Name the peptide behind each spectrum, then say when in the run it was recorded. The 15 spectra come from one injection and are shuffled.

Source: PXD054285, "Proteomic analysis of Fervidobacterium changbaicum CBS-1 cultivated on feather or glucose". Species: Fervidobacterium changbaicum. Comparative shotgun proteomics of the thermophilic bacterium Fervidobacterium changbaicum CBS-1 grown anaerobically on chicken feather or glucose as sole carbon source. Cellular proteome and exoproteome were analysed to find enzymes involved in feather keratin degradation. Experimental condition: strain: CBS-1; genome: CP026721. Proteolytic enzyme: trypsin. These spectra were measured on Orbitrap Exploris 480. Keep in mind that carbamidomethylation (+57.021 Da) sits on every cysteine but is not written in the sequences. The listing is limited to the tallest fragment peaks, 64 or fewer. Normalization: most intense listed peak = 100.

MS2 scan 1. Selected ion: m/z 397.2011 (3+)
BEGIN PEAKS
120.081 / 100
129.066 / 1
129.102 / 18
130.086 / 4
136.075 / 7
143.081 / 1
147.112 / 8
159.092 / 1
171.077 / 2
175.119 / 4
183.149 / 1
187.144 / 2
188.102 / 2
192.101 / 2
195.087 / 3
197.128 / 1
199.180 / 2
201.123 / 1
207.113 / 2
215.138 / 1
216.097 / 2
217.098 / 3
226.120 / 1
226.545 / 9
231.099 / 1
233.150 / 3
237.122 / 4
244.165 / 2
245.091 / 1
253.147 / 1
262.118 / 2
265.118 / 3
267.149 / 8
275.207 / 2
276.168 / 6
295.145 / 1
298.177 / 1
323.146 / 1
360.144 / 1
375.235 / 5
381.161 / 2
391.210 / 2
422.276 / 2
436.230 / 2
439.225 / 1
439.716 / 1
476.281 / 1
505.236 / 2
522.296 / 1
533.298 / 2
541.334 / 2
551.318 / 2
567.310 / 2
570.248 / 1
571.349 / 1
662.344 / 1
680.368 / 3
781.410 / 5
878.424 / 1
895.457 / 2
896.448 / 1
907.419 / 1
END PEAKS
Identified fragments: 147.112: y(1), 275.207: y(2), 422.276: y(3), 551.318: y(4), 276.168: y(4) 2+, 680.368: y(5), 781.410: y(6), 391.210: y(6) 2+, 895.457: y(7), 295.145: b(2), 129.102: y(1)-H2O, 130.086: y(1)-NH3, 533.298: y(4)-H2O, 662.344: y(5)-H2O, 878.424: y(7)-NH3, 439.225: y(7)-H2O 2+, 439.716: y(7)-NH3 2+, 267.149: a(2), 188.102: NT-CO internal, 216.097: NT internal, 231.099: TE internal, 262.118: FN internal, 120.081: F immonium
Interpretation: FFNTEEFKK
Match confidence: high
tR = 41.7 min

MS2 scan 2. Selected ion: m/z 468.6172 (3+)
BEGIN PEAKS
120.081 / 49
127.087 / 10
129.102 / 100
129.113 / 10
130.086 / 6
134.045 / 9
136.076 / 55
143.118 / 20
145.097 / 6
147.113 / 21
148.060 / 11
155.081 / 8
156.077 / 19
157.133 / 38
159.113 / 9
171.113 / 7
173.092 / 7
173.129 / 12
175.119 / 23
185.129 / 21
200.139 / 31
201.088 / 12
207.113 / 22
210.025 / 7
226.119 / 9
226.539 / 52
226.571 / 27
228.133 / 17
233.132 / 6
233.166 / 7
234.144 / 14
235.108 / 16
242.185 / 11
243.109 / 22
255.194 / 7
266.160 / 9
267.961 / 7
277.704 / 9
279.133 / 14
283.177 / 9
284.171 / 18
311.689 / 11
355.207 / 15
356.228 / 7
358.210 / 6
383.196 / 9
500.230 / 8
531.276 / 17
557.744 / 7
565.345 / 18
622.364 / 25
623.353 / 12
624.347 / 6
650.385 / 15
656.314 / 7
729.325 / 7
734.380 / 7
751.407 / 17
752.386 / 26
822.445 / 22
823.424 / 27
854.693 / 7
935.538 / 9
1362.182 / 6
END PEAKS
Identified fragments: 147.113: y(1), 284.171: y(2), 355.207: y(3), 565.345: y(5), 283.177: y(5) 2+, 622.364: y(6), 311.689: y(6) 2+, 751.407: y(7), 822.445: y(8), 935.538: y(9), 242.185: b(2), 356.228: b(3), 129.102: y(1)-H2O, 130.086: y(1)-NH3, 266.160: y(2)-H2O, 734.380: y(7)-NH3
Interpretation: IKNILAEGPLAHK
Match confidence: high
tR = 43.8 min

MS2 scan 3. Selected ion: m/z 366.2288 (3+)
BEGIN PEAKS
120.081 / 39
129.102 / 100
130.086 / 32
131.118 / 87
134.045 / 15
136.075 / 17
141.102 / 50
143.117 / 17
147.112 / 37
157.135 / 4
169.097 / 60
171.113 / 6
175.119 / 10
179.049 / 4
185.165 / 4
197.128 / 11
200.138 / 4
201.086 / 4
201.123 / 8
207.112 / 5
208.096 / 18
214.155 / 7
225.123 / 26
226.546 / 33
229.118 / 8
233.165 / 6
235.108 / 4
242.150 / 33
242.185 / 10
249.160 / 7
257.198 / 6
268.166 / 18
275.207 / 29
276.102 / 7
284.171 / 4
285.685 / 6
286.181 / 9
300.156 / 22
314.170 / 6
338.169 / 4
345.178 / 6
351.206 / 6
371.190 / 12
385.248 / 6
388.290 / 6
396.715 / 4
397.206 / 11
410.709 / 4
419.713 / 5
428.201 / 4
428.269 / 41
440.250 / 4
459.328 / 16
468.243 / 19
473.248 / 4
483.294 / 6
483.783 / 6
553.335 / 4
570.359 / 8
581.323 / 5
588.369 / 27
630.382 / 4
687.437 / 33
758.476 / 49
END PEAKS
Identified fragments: 147.112: y(1), 275.207: y(2), 388.290: y(3), 459.328: y(4), 588.369: y(5), 687.437: y(6), 758.476: y(7), 428.269: y(8) 2+, 242.150: b(2), 129.102: y(1)-H2O, 130.086: y(1)-NH3, 257.198: y(2)-H2O, 570.359: y(5)-H2O, 285.685: y(5)-H2O 2+, 483.294: y(9)-H2O 2+, 483.783: y(9)-NH3 2+, 225.123: b(2)-NH3, 214.155: a(2), 268.166: PAV internal, 300.156: AVE internal, 314.170: EAI internal, 371.190: AVEA internal, 397.206: PAVE internal, 468.243: PAVEA internal
Interpretation: LQPAVEAIKK
Match confidence: high
tR = 24.6 min

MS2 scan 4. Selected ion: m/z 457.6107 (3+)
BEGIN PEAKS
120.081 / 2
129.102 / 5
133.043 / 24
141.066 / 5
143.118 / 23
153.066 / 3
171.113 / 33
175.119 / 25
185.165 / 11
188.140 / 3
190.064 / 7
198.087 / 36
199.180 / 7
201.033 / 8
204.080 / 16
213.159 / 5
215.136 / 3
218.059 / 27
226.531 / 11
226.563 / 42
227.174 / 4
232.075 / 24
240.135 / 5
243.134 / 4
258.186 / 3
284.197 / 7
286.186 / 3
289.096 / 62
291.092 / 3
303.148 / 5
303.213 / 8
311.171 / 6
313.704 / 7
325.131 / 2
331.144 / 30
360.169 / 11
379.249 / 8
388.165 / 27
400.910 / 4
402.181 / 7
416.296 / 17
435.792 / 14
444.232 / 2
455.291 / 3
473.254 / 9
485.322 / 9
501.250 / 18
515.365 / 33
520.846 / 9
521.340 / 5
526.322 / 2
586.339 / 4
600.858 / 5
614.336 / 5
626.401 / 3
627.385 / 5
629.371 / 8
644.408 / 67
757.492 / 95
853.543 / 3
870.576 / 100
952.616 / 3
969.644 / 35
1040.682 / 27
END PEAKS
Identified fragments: 175.119: y(1), 303.213: y(2), 416.296: y(3), 515.365: y(4), 258.186: y(4) 2+, 644.408: y(5), 757.492: y(6), 379.249: y(6) 2+, 870.576: y(7), 435.792: y(7) 2+, 969.644: y(8), 485.322: y(8) 2+, 1040.682: y(9), 520.846: y(9) 2+, 600.858: y(10) 2+, 400.910: y(10) 3+, 629.371: y(11) 2+, 171.113: b(2), 331.144: b(3), 402.181: b(4), 501.250: b(5), 614.336: b(6), 286.186: y(2)-NH3, 626.401: y(5)-H2O, 627.385: y(5)-NH3, 313.704: y(5)-H2O 2+, 853.543: y(7)-NH3, 952.616: y(8)-NH3, 143.118: a(2), 303.148: a(3), 473.254: a(5), 586.339: a(6), 185.165: VI-CO internal, 190.064: GC-CO internal, 199.180: II-CO internal, 204.080: CA-CO internal, 213.159: VI internal, 218.059: GC internal, 227.174: II internal, 232.075: CA internal, 243.134: IE internal, 284.197: AVI internal, 289.096: GCA internal, 388.165: GCAV internal, 133.043: C(cam) immonium
Interpretation: IGCAVIIEVLKR
Match confidence: high
tR = 71.9 min

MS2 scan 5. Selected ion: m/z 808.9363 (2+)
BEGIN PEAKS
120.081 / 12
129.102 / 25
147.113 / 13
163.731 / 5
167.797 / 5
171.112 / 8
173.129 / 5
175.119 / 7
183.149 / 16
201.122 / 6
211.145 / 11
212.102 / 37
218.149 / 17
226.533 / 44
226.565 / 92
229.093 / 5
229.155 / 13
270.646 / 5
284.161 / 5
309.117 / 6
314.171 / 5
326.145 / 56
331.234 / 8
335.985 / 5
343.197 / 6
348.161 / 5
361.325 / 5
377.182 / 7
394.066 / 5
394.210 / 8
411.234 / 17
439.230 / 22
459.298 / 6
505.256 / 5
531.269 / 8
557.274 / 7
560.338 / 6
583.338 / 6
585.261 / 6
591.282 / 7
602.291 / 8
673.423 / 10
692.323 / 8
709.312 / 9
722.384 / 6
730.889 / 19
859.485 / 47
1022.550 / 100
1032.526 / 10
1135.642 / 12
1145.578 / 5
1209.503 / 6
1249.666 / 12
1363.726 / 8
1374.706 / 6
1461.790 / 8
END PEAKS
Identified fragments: 147.113: y(1), 218.149: y(2), 331.234: y(3), 459.298: y(4), 560.338: y(5), 673.423: y(6), 859.485: y(8), 1022.550: y(9), 1135.642: y(10), 1249.666: y(11), 1363.726: y(12), 730.889: y(13) 2+, 201.122: y(2)-NH3, 722.384: y(13)-NH3 2+, 129.102: a(2), 326.145: PNN internal, 343.197: LTQ internal, 439.230: PNNI internal, 602.291: PNNIY internal
Interpretation: GVPNNIYGELTQIAK
Match confidence: high
tR = 83.8 min

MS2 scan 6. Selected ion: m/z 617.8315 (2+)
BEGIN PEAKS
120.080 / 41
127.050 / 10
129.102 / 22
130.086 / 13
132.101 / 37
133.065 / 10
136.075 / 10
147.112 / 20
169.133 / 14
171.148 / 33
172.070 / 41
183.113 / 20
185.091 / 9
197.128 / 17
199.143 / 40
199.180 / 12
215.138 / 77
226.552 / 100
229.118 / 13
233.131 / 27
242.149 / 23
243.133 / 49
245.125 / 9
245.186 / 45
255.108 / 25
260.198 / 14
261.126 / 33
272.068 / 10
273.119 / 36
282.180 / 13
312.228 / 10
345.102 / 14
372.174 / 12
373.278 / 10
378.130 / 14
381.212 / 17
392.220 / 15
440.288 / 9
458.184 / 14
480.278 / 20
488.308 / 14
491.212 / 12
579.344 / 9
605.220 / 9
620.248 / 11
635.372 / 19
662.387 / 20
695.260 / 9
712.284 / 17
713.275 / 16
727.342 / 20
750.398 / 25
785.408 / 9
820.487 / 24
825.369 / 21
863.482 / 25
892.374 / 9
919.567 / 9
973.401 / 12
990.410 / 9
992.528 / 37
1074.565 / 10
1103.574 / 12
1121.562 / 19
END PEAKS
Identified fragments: 147.112: y(1), 260.198: y(2), 373.278: y(3), 488.308: y(4), 635.372: y(5), 750.398: y(6), 863.482: y(7), 992.528: y(8), 1121.562: y(9), 243.133: b(2), 372.174: b(3), 129.102: y(1)-H2O, 130.086: y(1)-NH3, 215.138: a(2), 378.130: DFD internal, 491.212: LDFD internal, 120.080: F immonium
Interpretation: IEELDFDLLK
Match confidence: high
tR = 90.2 min

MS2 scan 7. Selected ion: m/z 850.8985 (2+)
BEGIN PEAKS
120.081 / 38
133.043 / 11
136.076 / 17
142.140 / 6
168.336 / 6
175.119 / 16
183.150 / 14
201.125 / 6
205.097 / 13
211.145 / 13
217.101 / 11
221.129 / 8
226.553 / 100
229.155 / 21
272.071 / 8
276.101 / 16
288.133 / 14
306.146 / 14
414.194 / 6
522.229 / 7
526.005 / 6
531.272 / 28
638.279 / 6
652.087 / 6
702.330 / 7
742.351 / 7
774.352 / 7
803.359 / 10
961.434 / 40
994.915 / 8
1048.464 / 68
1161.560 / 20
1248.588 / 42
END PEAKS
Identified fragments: 175.119: y(1), 702.330: y(5), 803.359: y(6), 961.434: y(8), 1048.464: y(9), 1161.560: y(10), 1248.588: y(11), 205.097: b(2), 306.146: b(3), 288.133: b(3)-H2O, 522.229: b(5)-H2O, 201.125: SL internal, 120.081: F immonium, 136.076: Y immonium
Interpretation: FGTFSLSGTTYNSYR
Match confidence: high
tR = 71.9 min

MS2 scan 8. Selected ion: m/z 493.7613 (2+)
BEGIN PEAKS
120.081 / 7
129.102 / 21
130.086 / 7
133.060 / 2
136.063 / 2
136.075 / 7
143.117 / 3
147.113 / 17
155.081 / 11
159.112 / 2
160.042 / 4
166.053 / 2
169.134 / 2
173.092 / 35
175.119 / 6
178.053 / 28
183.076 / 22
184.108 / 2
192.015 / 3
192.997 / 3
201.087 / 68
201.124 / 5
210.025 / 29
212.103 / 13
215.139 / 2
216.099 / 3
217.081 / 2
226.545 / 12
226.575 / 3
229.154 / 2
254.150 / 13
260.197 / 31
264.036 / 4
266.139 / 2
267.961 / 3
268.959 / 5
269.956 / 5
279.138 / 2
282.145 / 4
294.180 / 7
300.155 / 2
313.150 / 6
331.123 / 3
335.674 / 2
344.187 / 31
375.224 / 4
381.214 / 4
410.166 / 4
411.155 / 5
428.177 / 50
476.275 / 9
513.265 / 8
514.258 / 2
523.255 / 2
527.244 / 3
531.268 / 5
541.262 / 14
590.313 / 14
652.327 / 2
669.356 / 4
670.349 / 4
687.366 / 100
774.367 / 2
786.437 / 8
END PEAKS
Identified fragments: 147.113: y(1), 260.197: y(2), 375.224: y(3), 476.275: y(4), 590.313: y(5), 687.366: y(6), 344.187: y(6) 2+, 786.437: y(7), 201.087: b(2), 300.155: b(3), 129.102: y(1)-H2O, 130.086: y(1)-NH3, 669.356: y(6)-H2O, 335.674: y(6)-NH3 2+, 183.076: b(2)-H2O, 282.145: b(3)-H2O, 173.092: a(2), 184.108: PN-CO internal, 212.103: PN internal, 216.099: NT internal, 217.081: TD internal, 313.150: PNT internal, 331.123: NTD internal, 428.177: PNTD internal, 541.262: PNTDI internal
Interpretation: EAVPNTDIK
Match confidence: high
tR = 25.9 min

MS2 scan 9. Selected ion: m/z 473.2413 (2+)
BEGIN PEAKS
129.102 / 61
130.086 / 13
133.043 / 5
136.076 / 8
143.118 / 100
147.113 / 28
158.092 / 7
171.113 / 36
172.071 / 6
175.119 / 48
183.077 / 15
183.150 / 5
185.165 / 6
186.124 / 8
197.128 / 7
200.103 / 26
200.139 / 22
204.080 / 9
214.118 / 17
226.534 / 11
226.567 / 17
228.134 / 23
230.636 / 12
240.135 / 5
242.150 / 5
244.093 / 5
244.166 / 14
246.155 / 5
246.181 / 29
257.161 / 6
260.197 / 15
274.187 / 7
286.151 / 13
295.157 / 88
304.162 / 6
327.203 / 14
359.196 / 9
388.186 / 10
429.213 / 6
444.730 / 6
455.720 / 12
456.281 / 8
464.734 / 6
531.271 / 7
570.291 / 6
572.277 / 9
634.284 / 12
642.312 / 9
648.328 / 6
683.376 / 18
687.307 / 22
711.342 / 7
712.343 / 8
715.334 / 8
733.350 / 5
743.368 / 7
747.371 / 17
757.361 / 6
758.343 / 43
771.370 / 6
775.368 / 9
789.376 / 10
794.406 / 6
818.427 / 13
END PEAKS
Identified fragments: 175.119: y(1), 304.162: y(2), 295.157: y(4) 2+, 775.368: y(6), 388.186: y(6) 2+, 444.730: y(7) 2+, 171.113: b(2), 242.150: b(3), 771.370: b(7), 158.092: y(1)-NH3, 286.151: y(2)-H2O, 572.277: y(4)-NH3, 687.307: y(5)-NH3, 757.361: y(6)-H2O, 758.343: y(6)-NH3, 143.118: a(2), 743.368: a(7)
Interpretation: GLADERER
Match confidence: high
tR = 13.6 min

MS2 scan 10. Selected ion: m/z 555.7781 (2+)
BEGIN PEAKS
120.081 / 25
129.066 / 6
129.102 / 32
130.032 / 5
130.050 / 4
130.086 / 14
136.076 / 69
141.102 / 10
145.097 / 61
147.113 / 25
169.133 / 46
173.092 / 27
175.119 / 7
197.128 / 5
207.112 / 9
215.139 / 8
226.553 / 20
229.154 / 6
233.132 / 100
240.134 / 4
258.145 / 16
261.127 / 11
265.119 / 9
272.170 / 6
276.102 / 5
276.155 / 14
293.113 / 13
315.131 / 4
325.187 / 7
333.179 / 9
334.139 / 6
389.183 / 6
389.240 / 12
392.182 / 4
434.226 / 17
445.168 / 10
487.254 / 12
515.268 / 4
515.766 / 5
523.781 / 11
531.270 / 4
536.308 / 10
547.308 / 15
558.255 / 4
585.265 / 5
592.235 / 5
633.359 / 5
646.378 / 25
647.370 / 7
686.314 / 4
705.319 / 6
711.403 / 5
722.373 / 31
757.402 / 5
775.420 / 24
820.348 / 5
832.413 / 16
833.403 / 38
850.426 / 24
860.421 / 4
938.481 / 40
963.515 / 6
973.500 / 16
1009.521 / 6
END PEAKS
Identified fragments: 147.113: y(1), 276.155: y(2), 389.240: y(3), 536.308: y(4), 333.179: y(5) 2+, 722.373: y(6), 850.426: y(7), 963.515: y(8), 261.127: b(2), 389.183: b(3), 129.102: y(1)-H2O, 130.086: y(1)-NH3, 258.145: y(2)-H2O, 832.413: y(7)-H2O, 833.403: y(7)-NH3, 197.128: b(2)-CH4SO, 325.187: b(3)-CH4SO, 233.132: a(2), 523.781: precursor-CH4SO 2+, 315.131: QGE internal, 334.139: GEF internal, 120.081: F immonium
Interpretation: M(ox)IQGEFLEK
Match confidence: high
Another precursor seems to contribute: TAYEVLTGEK [z=2] - 173.092: b(2), 434.226: y(4), 547.308: y(5), 646.378: y(6), 775.420: y(7), 938.481: y(8), 1009.521: y(9)
tR = 44.2 min

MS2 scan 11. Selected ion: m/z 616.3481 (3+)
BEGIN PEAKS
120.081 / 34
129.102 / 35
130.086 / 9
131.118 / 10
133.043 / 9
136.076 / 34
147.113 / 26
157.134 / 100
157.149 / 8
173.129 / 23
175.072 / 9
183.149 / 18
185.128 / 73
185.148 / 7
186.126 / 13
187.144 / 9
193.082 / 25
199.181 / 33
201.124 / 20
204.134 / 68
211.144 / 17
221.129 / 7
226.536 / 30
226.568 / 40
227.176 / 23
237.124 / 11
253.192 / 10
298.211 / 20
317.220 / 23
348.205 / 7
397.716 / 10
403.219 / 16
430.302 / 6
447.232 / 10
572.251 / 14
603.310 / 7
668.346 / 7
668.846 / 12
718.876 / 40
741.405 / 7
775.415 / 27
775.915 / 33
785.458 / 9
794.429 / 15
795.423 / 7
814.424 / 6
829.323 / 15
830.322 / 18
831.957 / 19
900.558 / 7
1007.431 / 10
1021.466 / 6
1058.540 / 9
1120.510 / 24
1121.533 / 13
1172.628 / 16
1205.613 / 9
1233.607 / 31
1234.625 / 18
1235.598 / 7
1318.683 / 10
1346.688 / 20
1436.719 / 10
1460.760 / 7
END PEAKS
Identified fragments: 147.113: y(1), 204.134: y(2), 317.220: y(3), 430.302: y(4), 1172.628: y(10), 668.346: y(11) 2+, 718.876: y(12) 2+, 775.415: y(13) 2+, 831.957: y(14) 2+, 185.128: b(2), 298.211: b(3), 129.102: y(1)-H2O, 130.086: y(1)-NH3, 157.134: a(2), 136.076: Y immonium, 775.915: y(13) 2+ iso1
Interpretation: ALLLTYDEQRDVLIGK
Match confidence: high
tR = 73.1 min

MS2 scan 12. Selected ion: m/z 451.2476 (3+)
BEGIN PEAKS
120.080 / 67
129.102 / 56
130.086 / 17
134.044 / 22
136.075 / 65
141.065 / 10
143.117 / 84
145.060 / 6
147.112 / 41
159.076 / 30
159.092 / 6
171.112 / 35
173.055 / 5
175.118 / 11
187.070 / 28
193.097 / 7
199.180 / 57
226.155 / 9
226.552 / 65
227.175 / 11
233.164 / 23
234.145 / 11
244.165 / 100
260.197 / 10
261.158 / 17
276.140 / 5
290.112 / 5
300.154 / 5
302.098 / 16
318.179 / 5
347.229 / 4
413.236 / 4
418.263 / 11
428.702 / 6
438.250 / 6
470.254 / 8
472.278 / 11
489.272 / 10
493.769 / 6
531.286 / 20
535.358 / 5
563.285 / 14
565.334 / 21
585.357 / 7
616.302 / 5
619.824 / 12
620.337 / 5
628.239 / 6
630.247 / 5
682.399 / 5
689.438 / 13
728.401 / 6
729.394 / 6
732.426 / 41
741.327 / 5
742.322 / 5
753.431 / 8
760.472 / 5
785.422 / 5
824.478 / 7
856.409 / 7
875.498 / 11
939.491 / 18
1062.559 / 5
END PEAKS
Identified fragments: 147.112: y(1), 260.197: y(2), 535.358: y(4), 682.399: y(5), 753.431: y(6), 824.478: y(7), 939.491: y(8), 470.254: y(8) 2+, 563.285: y(10) 2+, 619.824: y(11) 2+, 227.175: b(2), 413.236: b(4), 129.102: y(1)-H2O, 130.086: y(1)-NH3, 689.438: y(6)-CH4SO, 760.472: y(7)-CH4SO, 875.498: y(8)-CH4SO, 438.250: y(8)-CH4SO 2+, 531.286: y(10)-CH4SO 2+, 199.180: a(2), 300.154: LGE internal, 302.098: GED internal, 120.080: F immonium
Interpretation: ILGEDAAM(ox)KFLK
Match confidence: high
Another precursor seems to contribute: DGYFALSK [z=2] - 173.055: b(2), 234.145: y(2), 347.229: y(3), 418.263: y(4), 565.334: y(5), 728.401: y(6), 785.422: y(7)
tR = 61.9 min

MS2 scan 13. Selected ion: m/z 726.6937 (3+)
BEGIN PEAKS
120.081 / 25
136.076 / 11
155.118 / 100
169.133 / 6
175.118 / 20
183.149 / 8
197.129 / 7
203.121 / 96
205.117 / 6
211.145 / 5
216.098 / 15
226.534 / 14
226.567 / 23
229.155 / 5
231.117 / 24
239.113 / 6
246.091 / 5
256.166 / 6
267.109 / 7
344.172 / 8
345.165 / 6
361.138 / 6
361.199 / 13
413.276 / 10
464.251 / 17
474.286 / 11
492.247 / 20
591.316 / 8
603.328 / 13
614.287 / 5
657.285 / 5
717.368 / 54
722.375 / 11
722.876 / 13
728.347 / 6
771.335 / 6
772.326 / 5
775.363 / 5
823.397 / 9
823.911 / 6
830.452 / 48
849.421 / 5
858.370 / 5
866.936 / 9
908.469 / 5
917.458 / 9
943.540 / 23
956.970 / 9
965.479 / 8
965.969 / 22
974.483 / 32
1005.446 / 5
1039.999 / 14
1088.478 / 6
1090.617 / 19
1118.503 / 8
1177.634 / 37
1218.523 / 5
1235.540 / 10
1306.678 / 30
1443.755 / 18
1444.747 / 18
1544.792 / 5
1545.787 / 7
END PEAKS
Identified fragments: 175.118: y(1), 361.199: y(2), 474.286: y(3), 603.328: y(4), 717.368: y(5), 830.452: y(6), 943.540: y(7), 1090.617: y(8), 1177.634: y(9), 1306.678: y(10), 1443.755: y(11), 722.375: y(11) 2+, 1544.792: y(12), 866.936: y(14) 2+, 917.458: y(15) 2+, 974.483: y(16) 2+, 1039.999: y(17) 2+, 231.117: b(2), 345.165: b(3), 1088.478: b(10), 1235.540: b(11), 344.172: y(2)-NH3, 908.469: y(15)-H2O 2+, 965.479: y(16)-H2O 2+, 965.969: y(16)-NH3 2+, 1218.523: b(11)-NH3, 203.121: a(2), 216.098: NT internal, 239.113: TH internal, 246.091: MN internal, 267.109: HE internal, 120.081: F immonium, 722.876: y(11) 2+ iso1, 1444.747: y(11) iso1, 1545.787: y(12) iso1
Interpretation: VMNTSTTHESFIINEIWR
Match confidence: high
tR = 80.7 min

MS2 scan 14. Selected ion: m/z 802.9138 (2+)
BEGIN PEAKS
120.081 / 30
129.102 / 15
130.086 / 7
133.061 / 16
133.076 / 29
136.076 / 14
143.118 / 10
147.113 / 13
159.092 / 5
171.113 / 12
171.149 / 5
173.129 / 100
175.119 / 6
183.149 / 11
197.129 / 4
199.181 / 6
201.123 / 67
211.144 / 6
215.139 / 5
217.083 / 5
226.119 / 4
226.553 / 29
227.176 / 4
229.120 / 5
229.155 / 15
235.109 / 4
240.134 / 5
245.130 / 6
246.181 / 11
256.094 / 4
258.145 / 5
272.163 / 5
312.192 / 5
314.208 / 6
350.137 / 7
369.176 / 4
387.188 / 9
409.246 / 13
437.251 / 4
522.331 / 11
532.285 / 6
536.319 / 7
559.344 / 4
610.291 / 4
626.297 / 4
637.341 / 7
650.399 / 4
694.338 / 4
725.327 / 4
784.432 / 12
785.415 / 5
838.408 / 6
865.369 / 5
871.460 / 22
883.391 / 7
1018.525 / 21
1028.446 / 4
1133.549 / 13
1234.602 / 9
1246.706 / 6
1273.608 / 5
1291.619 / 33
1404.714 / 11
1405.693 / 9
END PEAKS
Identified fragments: 147.113: y(1), 246.181: y(2), 409.246: y(3), 522.331: y(4), 784.432: y(6), 871.460: y(7), 1018.525: y(8), 1133.549: y(9), 1234.602: y(10), 1291.619: y(11), 1404.714: y(12), 201.123: b(2), 314.208: b(3), 129.102: y(1)-H2O, 130.086: y(1)-NH3, 229.155: y(2)-NH3, 1273.608: y(11)-H2O, 694.338: y(12)-NH3 2+, 173.129: a(2), 143.118: LG-CO internal, 171.113: LG internal, 199.181: IL-CO internal, 217.083: TD internal, 227.176: IL internal, 229.120: DL internal, 235.109: FS internal, 272.163: LGT internal, 350.137: DFS internal, 387.188: LGTD internal, 120.081: F immonium, 136.076: Y immonium
Interpretation: SILGTDFSFDLYVK
Match confidence: high
tR = 98.9 min

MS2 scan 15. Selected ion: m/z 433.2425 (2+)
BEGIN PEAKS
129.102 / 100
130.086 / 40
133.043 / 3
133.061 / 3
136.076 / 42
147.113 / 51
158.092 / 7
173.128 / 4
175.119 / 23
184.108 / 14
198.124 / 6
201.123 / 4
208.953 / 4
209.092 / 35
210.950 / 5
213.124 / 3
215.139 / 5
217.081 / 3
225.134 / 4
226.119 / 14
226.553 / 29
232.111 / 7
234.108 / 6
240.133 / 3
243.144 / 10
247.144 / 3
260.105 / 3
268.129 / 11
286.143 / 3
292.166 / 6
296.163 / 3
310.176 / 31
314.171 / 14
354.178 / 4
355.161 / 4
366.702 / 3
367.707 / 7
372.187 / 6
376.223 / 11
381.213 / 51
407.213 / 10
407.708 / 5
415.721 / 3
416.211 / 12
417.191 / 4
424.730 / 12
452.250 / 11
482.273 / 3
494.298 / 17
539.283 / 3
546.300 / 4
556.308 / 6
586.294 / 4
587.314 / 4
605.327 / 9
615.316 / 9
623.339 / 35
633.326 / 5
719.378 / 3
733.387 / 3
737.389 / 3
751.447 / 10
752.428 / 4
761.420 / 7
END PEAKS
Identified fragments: 147.113: y(1), 310.176: y(2), 381.213: y(3), 494.298: y(4), 623.339: y(5), 376.223: y(6) 2+, 243.144: b(2), 372.187: b(3), 556.308: b(5), 719.378: b(6), 129.102: y(1)-H2O, 130.086: y(1)-NH3, 292.166: y(2)-H2O, 605.327: y(5)-H2O, 367.707: y(6)-NH3 2+, 225.134: b(2)-H2O, 226.119: b(2)-NH3, 354.178: b(3)-H2O, 355.161: b(3)-NH3, 539.283: b(5)-NH3, 424.730: precursor-NH3 2+, 296.163: ELA-H2O internal, 314.171: ELA internal, 136.076: Y immonium
Interpretation: NKELAYK
Match confidence: high
tR = 14.3 min